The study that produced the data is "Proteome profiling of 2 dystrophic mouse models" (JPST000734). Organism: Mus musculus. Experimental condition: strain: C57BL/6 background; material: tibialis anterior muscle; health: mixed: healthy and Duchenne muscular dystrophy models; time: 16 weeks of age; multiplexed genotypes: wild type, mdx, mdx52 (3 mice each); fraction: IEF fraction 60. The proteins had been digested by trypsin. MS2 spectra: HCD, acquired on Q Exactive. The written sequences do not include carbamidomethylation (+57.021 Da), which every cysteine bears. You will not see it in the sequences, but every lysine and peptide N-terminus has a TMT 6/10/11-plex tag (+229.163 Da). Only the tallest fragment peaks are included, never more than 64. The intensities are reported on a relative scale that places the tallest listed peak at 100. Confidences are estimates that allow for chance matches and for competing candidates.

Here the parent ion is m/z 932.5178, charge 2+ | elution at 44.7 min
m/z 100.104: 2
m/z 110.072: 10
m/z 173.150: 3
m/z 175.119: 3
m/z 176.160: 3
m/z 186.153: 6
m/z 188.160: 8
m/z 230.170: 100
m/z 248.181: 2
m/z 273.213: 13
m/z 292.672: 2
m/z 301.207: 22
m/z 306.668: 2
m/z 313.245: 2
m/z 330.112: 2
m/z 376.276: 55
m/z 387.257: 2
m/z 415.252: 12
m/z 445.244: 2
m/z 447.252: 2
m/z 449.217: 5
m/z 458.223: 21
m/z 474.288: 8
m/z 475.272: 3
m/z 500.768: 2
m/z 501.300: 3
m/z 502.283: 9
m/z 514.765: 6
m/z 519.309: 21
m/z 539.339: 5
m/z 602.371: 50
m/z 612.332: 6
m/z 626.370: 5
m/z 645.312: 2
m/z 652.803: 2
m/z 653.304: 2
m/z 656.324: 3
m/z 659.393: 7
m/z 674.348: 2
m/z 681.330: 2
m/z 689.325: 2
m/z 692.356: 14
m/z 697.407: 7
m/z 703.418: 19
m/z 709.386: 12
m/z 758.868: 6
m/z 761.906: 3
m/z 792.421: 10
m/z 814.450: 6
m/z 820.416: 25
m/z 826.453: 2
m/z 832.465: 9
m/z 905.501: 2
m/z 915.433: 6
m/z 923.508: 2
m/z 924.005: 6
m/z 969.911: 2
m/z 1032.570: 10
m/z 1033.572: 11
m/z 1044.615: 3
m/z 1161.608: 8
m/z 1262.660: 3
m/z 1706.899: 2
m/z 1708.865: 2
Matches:
1. ANSW[Trp->Kynurenin]QLVETPEK, probability 90%
Molecular formula: C77[13C]8H136N18[15N]2O26
Matched intensity: 68%
Cleavages seen: 9 of 11
From protein: Disks large-associated protein 4 (Dlgap4, B1AZP2)
Position in protein: 907-918
Order not fixed by the main ion series: L6-V7, P10-E11
Fragment annotation: [(376.276, "y1"), (602.371, "y3"), (703.418, "y4"), (832.465, "y5"), (1044.615, "y7"), (301.207, "b1"), (415.252, "b2"), (502.283, "b3"), (692.356, "b4"), (820.416, "b5"), (1032.570, "b7"), (1161.608, "b8"), (1262.660, "b9"), (814.450, "y5-H2O"), (674.348, "b4-H2O"), (273.213, "a1"), (387.257, "a2"), (474.288, "a3"), (792.421, "a5"), (923.508, "p-H2O++"), (924.005, "p-NH3++"), (230.170, "cleaved tag"), (1033.572, "b7 iso1")]